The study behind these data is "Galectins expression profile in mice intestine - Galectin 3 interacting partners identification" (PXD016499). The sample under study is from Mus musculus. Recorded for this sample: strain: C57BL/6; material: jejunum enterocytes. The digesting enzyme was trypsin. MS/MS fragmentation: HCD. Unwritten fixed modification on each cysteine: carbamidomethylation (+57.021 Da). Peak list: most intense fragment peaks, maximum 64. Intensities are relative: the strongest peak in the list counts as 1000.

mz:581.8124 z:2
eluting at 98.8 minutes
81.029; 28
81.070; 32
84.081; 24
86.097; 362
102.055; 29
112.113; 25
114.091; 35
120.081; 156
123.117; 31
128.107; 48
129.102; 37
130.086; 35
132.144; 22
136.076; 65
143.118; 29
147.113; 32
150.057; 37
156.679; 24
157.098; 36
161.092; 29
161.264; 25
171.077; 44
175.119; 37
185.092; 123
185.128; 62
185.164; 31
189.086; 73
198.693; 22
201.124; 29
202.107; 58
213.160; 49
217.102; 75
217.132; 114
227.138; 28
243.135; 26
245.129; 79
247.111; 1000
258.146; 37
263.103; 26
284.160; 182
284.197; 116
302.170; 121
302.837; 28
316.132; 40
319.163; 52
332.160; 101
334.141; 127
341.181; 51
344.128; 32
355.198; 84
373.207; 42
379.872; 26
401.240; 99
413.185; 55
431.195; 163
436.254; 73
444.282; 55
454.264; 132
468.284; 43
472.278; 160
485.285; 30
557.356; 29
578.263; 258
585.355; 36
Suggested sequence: STIVAIFPSPM
Assignment confidence: 0.99
PTMs: none
Formula: C54H87N11O15S
Calculated mass: 1161.6104 Da
Cleavages seen: 9 of 10
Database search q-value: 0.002
Precursor neutral mass: 1161.610 Da
Order taken from the database: S1-T2
Fragment annotation:
ion	m/z
immonium L/I	86.097
immonium F	120.081
y(1)	150.057
int. PS-28	157.098
a(2)	161.092
b(2)-18	171.077
int. PS	185.092
int. AI	185.128
int. IV-28	185.164
b(2)	189.086
int. IV	213.160
int. FP-28	217.132
int. FP	245.129
y(2)	247.111
b(3)-18	284.160
int. IVA	284.197
b(3)	302.170
y(3)-18	316.132
int. FPS	332.160
y(3)	334.141
b(4)	401.240
y(4)-18	413.185
y(4)	431.195
a(5)	444.282
b(5)-18	454.264
b(5)	472.278
y(5)	578.263
b(6)	585.355